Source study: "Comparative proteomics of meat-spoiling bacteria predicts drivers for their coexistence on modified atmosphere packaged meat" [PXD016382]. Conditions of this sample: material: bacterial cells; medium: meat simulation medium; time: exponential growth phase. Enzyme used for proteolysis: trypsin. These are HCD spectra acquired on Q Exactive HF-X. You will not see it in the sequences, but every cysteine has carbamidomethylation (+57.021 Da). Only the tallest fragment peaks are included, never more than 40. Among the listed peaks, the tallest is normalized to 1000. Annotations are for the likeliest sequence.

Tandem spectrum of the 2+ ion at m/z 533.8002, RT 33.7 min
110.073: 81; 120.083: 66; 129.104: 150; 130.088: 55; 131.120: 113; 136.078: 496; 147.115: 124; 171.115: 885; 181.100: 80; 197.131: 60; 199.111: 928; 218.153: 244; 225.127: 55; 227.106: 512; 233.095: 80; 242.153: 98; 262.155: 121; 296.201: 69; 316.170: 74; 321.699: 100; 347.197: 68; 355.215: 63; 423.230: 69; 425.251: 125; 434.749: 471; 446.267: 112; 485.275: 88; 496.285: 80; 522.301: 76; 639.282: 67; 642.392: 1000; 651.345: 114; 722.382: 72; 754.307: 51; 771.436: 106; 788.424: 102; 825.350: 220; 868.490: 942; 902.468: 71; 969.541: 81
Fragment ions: y1 147.115 | y2 218.153 | y3 347.197 | y4 446.267 | y6 642.392 | y6^2 321.699 | y7 771.436 | y8 868.490 | y8^2 434.749 | y9 969.541 | y9^2 485.275 | b2 199.111 | y1-H2O 129.104 | y1-NH3 130.088 | b2-H2O 181.100 | b9-H2O 902.468 | a2 171.115 | PV internal 197.131 | PE internal 227.106 | PVV internal 296.201 | PEPV internal 423.230 | PVVEA internal 496.285 | PEPVV internal 522.301 | PEPVVE internal 651.345
Candidate: PTPEPVVEAK
Match confidence: 0.99
Formula: C48H79N11O16 | Precursor error: +14.3 ppm | Backbone bonds with an ion: 8 of 9 | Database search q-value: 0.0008 | Precursor neutral mass: 1065.586 Da | Peptide ends: one end was not made by the enzyme